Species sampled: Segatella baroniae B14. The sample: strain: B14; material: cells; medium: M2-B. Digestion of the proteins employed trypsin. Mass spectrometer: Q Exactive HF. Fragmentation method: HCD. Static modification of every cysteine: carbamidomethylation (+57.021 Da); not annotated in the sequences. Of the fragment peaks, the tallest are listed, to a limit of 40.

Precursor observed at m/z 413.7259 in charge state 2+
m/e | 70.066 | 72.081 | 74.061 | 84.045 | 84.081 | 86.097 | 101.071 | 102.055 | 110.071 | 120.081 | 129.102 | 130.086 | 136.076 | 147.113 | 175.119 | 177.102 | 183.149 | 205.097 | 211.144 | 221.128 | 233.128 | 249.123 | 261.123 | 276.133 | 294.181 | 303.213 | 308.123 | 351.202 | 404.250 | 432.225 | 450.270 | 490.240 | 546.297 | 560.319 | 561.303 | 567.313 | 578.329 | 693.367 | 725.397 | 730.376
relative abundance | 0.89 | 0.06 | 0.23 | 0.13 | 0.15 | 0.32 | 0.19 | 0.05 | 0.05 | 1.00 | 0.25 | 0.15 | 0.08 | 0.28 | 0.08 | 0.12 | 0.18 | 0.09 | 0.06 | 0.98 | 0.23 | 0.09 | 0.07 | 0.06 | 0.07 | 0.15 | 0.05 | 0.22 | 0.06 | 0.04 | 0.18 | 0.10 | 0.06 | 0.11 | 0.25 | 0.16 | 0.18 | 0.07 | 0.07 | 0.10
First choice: TFQVGFK - 99%
Chemical formula: C40H59N9O10
Calculated monoisotopic mass: 825.4385 Da
Precursor mass error: -1.5 ppm
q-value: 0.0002
From protein: Elongation factor P (efp, D8DU64)
Location: 53-59
Organism: Segatella baroniae
Residues whose order the peaks leave open: none
Interpreted peaks: 120.081 F immonium, 221.128 a(2), 147.113 y(1), 129.102 y(1)-H2O, 561.303 y(5)-NH3, 74.061 a(1), 351.202 y(3), 101.071 Q immonium, 450.270 y(4), 578.329 y(5), 84.081 K-NH3 immonium, 130.086 y(1)-NH3, 84.045 Q-NH3 immonium, 177.102 internal GF-CO, 249.123 b(2), 205.097 internal GF, 294.181 y(2), 725.397 y(6), 72.081 V immonium, 276.133 internal FQ, 432.225 internal FQVG